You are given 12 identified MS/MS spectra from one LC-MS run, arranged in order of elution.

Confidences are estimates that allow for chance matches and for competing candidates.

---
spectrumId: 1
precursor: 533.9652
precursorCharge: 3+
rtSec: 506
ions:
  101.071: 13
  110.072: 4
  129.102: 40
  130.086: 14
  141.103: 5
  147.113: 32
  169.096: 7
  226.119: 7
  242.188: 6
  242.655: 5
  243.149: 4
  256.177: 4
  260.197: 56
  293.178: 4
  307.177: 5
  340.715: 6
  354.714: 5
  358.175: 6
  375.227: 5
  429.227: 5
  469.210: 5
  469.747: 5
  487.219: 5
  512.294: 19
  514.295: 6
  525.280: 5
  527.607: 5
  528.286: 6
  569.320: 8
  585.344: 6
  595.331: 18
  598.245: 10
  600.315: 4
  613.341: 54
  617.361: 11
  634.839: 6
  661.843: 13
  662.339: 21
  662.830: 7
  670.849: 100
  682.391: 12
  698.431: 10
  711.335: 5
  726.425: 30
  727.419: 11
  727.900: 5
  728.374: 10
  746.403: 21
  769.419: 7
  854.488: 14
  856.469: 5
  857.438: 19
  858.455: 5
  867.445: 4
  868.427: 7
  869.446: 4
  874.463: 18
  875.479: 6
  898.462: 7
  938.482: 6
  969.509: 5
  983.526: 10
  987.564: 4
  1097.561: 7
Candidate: VRQGATLQENKDIK, 99%
Mass error: -0.2 ppm
Bond coverage: 10 of 13
Taxon: Akkermansia muciniphila
Residues whose order the peaks leave open: V1-R2, Q3-A5
Matched peaks: 670.849 b12²⁺, 260.197 y2, 613.341 b6, 129.102 y1-H2O, 147.113 y1, 726.425 b7, 662.339 b12-NH3²⁺, 746.403 y6, 512.294 b5, 857.438 y7-NH3, 595.331 b6-H2O, 874.463 y7, 130.086 y1-NH3, 854.488 b8, 661.843 b12-H2O²⁺, 101.071 immonium Q, 617.361 y5, 983.526 b9, 698.431 a7, 1097.561 b10, 358.175 NKD internal, 528.286 precursor-NH3³⁺, 585.344 a6, 242.188 y2-H2O, 307.177 b6²⁺, 354.714 b7-H2O²⁺, 375.227 y3, 429.227 y7-NH3²⁺, 600.315 y11-NH3²⁺, 256.177 b2

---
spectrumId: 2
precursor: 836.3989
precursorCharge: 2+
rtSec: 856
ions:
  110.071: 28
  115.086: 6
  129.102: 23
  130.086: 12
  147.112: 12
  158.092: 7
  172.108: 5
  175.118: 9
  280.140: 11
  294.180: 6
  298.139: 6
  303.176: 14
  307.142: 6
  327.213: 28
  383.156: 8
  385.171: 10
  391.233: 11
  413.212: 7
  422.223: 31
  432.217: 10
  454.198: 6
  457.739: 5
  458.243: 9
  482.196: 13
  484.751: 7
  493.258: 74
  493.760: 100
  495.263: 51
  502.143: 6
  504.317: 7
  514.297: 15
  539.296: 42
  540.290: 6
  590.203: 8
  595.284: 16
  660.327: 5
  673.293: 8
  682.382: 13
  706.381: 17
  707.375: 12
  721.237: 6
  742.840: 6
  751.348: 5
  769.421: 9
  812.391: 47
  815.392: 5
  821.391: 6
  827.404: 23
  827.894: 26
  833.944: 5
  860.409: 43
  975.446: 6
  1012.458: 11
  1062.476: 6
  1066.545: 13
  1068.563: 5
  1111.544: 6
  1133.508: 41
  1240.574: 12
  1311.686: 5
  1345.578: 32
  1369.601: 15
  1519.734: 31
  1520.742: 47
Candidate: IGRPDASDAEVEEAGR, 99%
Mass error: -1.6 ppm
Bond coverage: 11 of 15
Taxon: Akkermansia muciniphila
Residues whose order the peaks leave open: I1-G2, P4-D5, A9-E10, A14-G15
Matched peaks: 812.391 b8, 860.409 y8, 539.296 b5, 1133.508 y11, 1345.578 y13, 327.213 b3, 827.894 precursor-NH3²⁺, 827.404 precursor-H2O²⁺, 1369.601 b13, 303.176 y3, 1240.574 b12, 1012.458 b10, 432.217 y4, 175.118 y1, 673.293 y13²⁺, 158.092 y1-NH3, 1111.544 b11, 742.840 y14-NH3²⁺, 1062.476 y10, 975.446 y9, 751.348 y14²⁺, 660.327 y6

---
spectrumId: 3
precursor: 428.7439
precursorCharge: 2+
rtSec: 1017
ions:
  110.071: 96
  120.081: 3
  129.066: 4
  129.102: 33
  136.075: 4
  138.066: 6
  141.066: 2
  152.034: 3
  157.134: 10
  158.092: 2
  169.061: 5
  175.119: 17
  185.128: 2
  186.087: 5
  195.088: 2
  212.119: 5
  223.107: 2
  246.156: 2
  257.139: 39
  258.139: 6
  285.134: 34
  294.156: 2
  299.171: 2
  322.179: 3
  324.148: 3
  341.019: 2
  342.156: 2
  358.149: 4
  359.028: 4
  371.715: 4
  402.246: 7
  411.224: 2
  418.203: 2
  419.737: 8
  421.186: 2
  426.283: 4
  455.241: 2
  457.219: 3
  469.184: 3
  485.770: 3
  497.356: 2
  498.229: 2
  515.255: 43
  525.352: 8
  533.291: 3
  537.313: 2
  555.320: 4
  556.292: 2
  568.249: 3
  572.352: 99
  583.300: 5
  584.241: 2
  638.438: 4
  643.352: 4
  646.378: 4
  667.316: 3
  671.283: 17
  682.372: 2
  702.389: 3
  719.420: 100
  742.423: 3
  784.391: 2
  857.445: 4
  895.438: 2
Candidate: HFGLGAVR, 99%
Mass error: +2.0 ppm
Bond coverage: 6 of 7
Taxon: Akkermansia muciniphila
Residues whose order the peaks leave open: G5-A6
Matched peaks: 719.420 y7, 572.352 y6, 110.071 immonium H, 257.139 a2, 285.134 b2, 175.119 y1, 419.737 precursor-H2O²⁺, 402.246 y4, 583.300 b6, 555.320 y6-NH3, 129.066 GA internal, 120.081 immonium F, 702.389 y7-NH3, 324.148 b3-H2O, 455.241 b4, 342.156 b3, 299.171 GLGA internal, 682.372 b7, 158.092 y1-NH3
Likely also present: GQYGHVVIDVKPNER [z=4] - 186.087 b2, 418.203 y3, 515.255 y4, 643.352 y5, 742.423 y6, 857.445 y7

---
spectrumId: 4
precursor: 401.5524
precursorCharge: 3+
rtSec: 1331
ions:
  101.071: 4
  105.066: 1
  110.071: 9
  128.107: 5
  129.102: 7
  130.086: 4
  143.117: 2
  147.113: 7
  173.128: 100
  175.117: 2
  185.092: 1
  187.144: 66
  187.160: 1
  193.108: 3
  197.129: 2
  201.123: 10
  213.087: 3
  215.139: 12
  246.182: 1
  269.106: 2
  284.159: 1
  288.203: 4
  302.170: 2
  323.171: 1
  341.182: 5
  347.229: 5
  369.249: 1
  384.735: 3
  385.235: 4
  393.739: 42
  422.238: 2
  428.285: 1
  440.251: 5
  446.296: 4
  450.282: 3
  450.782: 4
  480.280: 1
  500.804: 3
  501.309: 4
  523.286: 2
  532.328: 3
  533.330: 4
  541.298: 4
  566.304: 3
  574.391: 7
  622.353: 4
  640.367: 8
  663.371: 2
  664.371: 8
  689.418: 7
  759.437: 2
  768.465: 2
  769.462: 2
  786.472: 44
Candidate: AGDSLDKLDLR, 90%
Mass error: +4.2 ppm
Bond coverage: 5 of 10
Taxon: Akkermansia muciniphila
Residues whose order the peaks leave open: G2-D3, S4-L5, D6-D9
Matched peaks: 101.071 a2, 288.203 y2, 566.304 y10²⁺, 175.117 y1, 759.437 y6, 480.280 y8²⁺
Likely also present: SITLPDKVTVK [z=3] - 147.113 y1, 201.123 b2, 246.182 y2, 302.170 b3, 347.229 y3, 446.296 y4, 574.391 y5, 689.418 y6, 786.472 y7

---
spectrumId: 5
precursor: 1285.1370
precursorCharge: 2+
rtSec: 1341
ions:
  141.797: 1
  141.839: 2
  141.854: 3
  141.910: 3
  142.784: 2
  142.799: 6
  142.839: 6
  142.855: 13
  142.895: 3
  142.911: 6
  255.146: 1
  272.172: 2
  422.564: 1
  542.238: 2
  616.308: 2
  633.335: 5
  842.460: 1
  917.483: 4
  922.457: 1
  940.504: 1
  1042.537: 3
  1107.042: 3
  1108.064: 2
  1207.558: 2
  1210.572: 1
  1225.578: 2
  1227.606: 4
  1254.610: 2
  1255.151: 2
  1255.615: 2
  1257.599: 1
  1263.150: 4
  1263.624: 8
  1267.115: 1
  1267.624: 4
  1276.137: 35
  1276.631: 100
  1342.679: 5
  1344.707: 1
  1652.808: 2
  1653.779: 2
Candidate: QVEEQIGRGTEPQAEGNIPYTPR, 90%
Mass error: +1.0 ppm
Bond coverage: 6 of 22
Taxon: Akkermansia muciniphila
Residues whose order the peaks leave open: Q1-E3, Q5-E11, P12-E15, G16-I18, P19-T21, P22-R23
Matched peaks: 1276.631 precursor-NH3²⁺, 1276.137 precursor-H2O²⁺, 1342.679 y12, 633.335 y5, 917.483 y8, 1227.606 b11, 1042.537 y19²⁺, 1107.042 y20²⁺, 616.308 y5-NH3, 272.172 y2, 1652.808 b15, 842.460 y7-H2O, 1210.572 b11-NH3, 922.457 b8-H2O, 255.146 y2-NH3

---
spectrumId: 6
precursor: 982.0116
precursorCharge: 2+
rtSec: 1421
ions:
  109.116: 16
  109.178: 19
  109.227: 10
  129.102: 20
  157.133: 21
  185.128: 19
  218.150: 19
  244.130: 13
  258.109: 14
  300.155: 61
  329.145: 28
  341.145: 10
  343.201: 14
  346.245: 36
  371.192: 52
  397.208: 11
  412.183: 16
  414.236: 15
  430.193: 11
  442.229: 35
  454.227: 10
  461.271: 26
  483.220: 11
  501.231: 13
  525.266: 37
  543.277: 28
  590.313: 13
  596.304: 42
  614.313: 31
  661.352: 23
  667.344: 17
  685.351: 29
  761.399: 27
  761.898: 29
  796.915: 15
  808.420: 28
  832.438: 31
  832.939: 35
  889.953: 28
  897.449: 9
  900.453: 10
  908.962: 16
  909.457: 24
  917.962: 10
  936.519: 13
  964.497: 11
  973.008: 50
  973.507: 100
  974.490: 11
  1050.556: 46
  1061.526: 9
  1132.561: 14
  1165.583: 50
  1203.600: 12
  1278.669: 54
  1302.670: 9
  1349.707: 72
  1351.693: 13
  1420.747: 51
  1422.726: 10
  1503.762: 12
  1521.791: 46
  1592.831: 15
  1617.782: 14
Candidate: ALDAATAALDNKFAEDKAK, 99%
Mass error: +1.4 ppm
Bond coverage: 17 of 18
Taxon: Akkermansia muciniphila
Residues whose order the peaks leave open: A1-L2
Matched peaks: 973.507 precursor-H2O²⁺ isotope, 1349.707 y12, 300.155 b3, 1278.669 y11, 371.192 b4, 1420.747 y13, 1165.583 y10, 973.008 precursor-H2O²⁺, 1521.791 y14, 1050.556 y9, 596.304 b7-H2O, 525.266 b6-H2O, 346.245 y3, 442.229 b5, 832.939 y16²⁺ isotope, 614.313 b7, 832.438 y16²⁺, 761.898 y14²⁺ isotope, 685.351 b8, 543.277 b6, 808.420 y7, 889.953 y17²⁺, 761.399 y14²⁺, 461.271 y4, 909.457 b18²⁺ isotope, 661.352 y6, 157.133 a2, 129.102 y1-H2O, 185.128 b2, 218.150 y2, 667.344 b8-H2O, 908.962 b18²⁺, 796.915 y15²⁺, 1592.831 y15, 414.236 a5, 1617.782 b16, 258.109 DAA internal, 244.130 DK internal, 590.313 y5, 936.519 y8, 900.453 b18-NH3²⁺, 1302.670 b13

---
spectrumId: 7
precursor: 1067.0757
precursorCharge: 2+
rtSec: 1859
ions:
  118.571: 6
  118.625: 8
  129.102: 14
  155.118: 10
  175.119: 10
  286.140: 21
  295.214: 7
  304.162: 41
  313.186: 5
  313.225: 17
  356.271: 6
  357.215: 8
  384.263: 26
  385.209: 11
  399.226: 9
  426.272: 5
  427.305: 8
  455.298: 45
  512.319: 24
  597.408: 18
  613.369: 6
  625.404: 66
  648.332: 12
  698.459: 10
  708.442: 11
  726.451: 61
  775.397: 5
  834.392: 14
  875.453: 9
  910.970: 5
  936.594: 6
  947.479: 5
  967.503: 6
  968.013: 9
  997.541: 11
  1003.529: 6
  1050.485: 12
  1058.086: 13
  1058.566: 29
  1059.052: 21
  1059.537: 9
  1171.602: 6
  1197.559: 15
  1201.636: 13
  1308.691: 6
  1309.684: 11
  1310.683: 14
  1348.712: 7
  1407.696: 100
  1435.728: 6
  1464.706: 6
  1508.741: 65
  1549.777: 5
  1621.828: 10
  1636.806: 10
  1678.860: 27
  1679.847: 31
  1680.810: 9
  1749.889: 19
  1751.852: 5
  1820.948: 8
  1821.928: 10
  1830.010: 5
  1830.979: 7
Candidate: KAIAAGITPIFCIGETKDER, 99%
Mass error: +3.2 ppm
Bond coverage: 14 of 19
Taxon: Akkermansia muciniphila
Residues whose order the peaks leave open: K1-A2, P9-I10, G14-E15, T16-D18
Matched peaks: 1407.696 y12, 625.404 b7, 1508.741 y13, 726.451 b8, 455.298 b5, 304.162 y2, 1058.566 precursor-NH3²⁺, 1678.860 y15, 384.263 b4, 512.319 b6, 1749.889 y16, 597.408 a7, 313.225 b3, 1197.559 y10, 834.392 y7, 648.332 y5, 1050.485 y9, 708.442 b8-H2O, 1621.828 y14, 175.119 y1, 698.459 a8, 875.453 y16²⁺, 968.013 y18²⁺ isotope, 427.305 a5, 295.214 b3-H2O, 967.503 y18²⁺, 936.594 b10, 313.186 IAAG internal, 910.970 y17²⁺, 947.479 y8

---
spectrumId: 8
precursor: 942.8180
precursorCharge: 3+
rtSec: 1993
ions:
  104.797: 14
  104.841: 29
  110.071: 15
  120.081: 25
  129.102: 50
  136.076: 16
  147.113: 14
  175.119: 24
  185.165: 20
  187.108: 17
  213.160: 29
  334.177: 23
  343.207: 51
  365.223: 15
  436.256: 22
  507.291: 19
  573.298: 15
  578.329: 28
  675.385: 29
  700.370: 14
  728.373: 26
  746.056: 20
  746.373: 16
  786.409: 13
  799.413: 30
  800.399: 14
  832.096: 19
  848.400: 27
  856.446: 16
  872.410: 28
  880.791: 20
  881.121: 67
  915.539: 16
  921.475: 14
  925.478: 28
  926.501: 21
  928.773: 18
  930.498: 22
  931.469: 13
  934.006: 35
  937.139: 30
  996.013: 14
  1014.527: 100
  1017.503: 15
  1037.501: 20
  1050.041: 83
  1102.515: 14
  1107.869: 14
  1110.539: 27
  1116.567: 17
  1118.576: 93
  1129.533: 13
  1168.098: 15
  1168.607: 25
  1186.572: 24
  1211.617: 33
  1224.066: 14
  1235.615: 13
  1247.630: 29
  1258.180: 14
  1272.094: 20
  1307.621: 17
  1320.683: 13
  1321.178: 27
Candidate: SVFASVHAPWMLRIDADAGKEEVAAR, 90%
Mass error: +1.4 ppm
Bond coverage: 10 of 25
Taxon: Akkermansia muciniphila
Residues whose order the peaks leave open: S1-V2, P9-D15, A16-D17, A18-A25
Matched peaks: 1014.527 y18²⁺, 1118.576 y20²⁺, 1050.041 y19²⁺, 1211.617 y22²⁺, 937.139 precursor-NH3³⁺, 799.413 b8, 1321.178 y24²⁺ isotope, 728.373 b7, 120.081 immonium F, 1168.607 y21²⁺ isotope, 175.119 y1, 334.177 b3, 930.498 y9, 880.791 y24³⁺, 187.108 b2, 1116.567 y11, 1168.098 y21²⁺, 573.298 b6-H2O, 110.071 immonium H, 1320.683 y24²⁺

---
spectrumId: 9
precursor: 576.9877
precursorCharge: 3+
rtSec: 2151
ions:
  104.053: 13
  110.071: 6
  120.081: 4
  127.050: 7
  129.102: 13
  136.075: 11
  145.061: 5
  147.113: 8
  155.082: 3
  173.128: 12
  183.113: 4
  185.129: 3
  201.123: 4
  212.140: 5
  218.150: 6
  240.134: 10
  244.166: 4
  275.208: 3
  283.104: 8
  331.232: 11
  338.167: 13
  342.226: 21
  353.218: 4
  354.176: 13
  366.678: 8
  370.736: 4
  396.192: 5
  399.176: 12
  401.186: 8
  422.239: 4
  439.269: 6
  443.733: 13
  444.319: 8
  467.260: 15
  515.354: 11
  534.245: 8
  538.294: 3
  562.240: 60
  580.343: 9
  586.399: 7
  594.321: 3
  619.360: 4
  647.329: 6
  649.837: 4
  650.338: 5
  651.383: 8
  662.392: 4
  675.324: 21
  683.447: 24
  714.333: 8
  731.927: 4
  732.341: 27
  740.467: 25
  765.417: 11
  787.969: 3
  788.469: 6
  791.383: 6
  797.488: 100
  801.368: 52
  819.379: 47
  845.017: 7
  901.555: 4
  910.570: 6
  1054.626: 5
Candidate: HGGFYLGSIGGPAAILAK, 99%
Mass error: +3.1 ppm
Bond coverage: 14 of 17
Taxon: Akkermansia muciniphila
Residues whose order the peaks leave open: H1-F4
Matched peaks: 797.488 y9, 562.240 b5, 801.368 b8-H2O, 819.379 b8, 732.341 b7, 740.467 y8, 683.447 y7, 675.324 b6, 342.226 y7²⁺, 129.102 y1-H2O, 338.167 b6²⁺, 399.176 b4, 515.354 y5, 331.232 y3, 136.075 immonium Y, 240.134 PAA internal, 401.186 b8-H2O²⁺, 444.319 y4, 366.678 b7²⁺, 714.333 b7-H2O, 147.113 y1, 534.245 a5, 586.399 y6, 127.050 GS-H2O internal, 910.570 y10, 647.329 a6, 110.071 immonium H, 791.383 a8, 218.150 y2, 1054.626 y12, 145.061 GS internal, 353.218 PAAI internal, 120.081 immonium F, 201.123 y2-NH3, 370.736 y8²⁺, 155.082 GP internal, 185.129 AI internal

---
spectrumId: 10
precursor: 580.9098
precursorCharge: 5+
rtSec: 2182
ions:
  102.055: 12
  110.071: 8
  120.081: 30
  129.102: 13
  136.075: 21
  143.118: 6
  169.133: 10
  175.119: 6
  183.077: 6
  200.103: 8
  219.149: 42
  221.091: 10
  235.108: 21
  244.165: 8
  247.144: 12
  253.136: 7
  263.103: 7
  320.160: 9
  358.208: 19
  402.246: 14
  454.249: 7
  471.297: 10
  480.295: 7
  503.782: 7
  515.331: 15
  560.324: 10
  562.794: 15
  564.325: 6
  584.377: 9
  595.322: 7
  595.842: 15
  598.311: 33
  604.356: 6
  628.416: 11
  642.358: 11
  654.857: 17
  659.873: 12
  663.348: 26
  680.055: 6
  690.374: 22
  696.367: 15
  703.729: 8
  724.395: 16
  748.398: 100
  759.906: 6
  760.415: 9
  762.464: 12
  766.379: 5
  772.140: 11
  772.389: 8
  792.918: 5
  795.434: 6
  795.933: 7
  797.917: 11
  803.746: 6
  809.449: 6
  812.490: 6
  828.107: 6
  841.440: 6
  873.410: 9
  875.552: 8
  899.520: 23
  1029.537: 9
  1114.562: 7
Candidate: YGVVDEEALAAAKAAGKNIGYLTDVHPK, 90%
Mass error: +1.6 ppm
Bond coverage: 12 of 27
Taxon: Akkermansia muciniphila
Residues whose order the peaks leave open: Y1-G2, D5-E7, A10-I19, G20-Y21, V25-H26, P27-K28
Matched peaks: 748.398 y14-NH3²⁺, 136.075 immonium Y, 696.367 y6, 129.102 y1-H2O, 102.055 immonium E, 642.358 y19³⁺, 221.091 b2, 1029.537 y9, 320.160 b3, 110.071 immonium H, 244.165 y2, 200.103 AAG internal, 703.729 y21³⁺, 595.322 y5, 480.295 y4, 680.055 y20³⁺, 809.449 y7, 828.107 y24³⁺

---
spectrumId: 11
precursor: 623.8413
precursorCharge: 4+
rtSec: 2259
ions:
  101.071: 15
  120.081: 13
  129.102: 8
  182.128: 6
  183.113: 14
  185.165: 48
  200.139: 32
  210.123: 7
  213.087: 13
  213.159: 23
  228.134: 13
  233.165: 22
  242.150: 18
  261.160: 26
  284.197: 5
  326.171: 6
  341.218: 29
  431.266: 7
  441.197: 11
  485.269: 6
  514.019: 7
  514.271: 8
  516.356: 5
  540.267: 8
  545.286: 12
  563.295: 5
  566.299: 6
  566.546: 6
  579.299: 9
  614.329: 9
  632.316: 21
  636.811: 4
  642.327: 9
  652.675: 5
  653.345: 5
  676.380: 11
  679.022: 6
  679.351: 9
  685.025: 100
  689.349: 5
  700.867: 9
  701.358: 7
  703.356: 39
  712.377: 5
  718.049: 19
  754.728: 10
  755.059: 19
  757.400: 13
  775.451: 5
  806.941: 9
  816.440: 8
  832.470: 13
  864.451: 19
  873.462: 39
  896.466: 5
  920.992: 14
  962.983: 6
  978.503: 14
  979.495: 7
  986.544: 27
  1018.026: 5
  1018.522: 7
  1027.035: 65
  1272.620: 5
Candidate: VLQVPDIDVLKDMGHGVLMERK, 99%
Mass error: +2.8 ppm
Bond coverage: 16 of 21
Taxon: Akkermansia muciniphila
Residues whose order the peaks leave open: V1-L2, M13-G14, M19-K22
Matched peaks: 685.025 y18³⁺, 1027.035 y18²⁺, 185.165 a2, 200.139 QV-CO internal, 341.218 b3, 213.159 b2, 864.451 y15²⁺, 718.049 y19³⁺, 242.150 LQ internal, 101.071 immonium Q, 920.992 y16²⁺, 978.503 y17²⁺, 757.400 y13²⁺, 228.134 QV internal, 213.087 PD internal, 832.470 y7, 545.286 y4-H2O, 676.380 y5, 441.197 PDID internal, 579.299 y10²⁺, 700.867 y12²⁺, 614.329 y16³⁺, 806.941 y14²⁺, 540.267 PDIDV internal, 129.102 y1-H2O, 1018.522 y18-NH3²⁺, 485.269 y8²⁺, 326.171 PDI internal, 563.295 y4, 652.675 y17³⁺, 1272.620 y11, 775.451 y6, 1018.026 y18-H2O²⁺, 636.811 y11²⁺
Likely also present: FLLGLASPAAMR [z=2] - 261.160 b2, 431.266 b4, 632.316 y6, 703.356 y7, 816.440 y8, 873.462 y9, 986.544 y10

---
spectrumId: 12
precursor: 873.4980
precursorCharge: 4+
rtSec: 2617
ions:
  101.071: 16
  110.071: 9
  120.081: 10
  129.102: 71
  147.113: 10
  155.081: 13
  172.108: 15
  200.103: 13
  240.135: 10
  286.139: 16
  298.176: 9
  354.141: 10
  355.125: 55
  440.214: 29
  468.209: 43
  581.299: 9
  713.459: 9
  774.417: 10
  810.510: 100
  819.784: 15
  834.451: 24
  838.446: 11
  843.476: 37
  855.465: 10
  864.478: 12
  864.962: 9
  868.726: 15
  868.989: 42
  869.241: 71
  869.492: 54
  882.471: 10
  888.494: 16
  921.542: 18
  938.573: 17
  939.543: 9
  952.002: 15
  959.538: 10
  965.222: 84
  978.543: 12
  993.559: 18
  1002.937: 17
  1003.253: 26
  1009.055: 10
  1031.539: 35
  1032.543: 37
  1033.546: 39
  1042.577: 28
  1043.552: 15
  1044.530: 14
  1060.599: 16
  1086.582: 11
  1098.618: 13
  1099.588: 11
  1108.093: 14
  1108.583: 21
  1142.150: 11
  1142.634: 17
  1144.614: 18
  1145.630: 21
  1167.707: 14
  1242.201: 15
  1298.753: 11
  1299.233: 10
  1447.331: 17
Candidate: QAGDLLPTVITVYKDKSFSFITKQPPGSVLLK, 90%
Mass error: +4.1 ppm
Bond coverage: 12 of 31
Taxon: Akkermansia muciniphila
Residues whose order the peaks leave open: Q1-A2, G3-L6, P7-V9, T11-V12, K14-S19, F20-I21, T22-K23, P26-L31
Matched peaks: 810.510 y8, 965.222 y26³⁺, 129.102 y1-H2O, 869.241 precursor-NH3⁴⁺, 355.125 b4-NH3, 869.492 precursor-NH3⁴⁺ isotope, 468.209 b5-NH3, 868.989 precursor-H2O⁴⁺, 1032.543 b19²⁺, 921.542 y9-NH3, 938.573 y9, 1447.331 y26²⁺, 101.071 a1, 1060.599 y19²⁺, 286.139 GDL internal, 1242.201 y22²⁺, 172.108 a2, 1167.707 y11, 200.103 b2, 155.081 PG internal, 1142.150 y20²⁺, 1298.753 y23²⁺, 147.113 y1, 120.081 immonium F, 354.141 b4-H2O, 713.459 y7, 298.176 PTV internal, 581.299 b6-NH3

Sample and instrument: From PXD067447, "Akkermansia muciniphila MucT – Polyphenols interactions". Sampled organism(s): Akkermansia muciniphila ATCC BAA-835. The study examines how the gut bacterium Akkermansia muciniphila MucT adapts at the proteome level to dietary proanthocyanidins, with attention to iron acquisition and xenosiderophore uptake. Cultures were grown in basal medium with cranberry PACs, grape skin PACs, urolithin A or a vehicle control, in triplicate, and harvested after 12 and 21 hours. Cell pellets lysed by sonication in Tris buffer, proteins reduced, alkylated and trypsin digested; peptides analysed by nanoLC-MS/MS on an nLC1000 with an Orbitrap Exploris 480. Cleavage enzyme: trypsin. Fragmentation was carried out by HCD, with Orbitrap Exploris 480 as the instrument.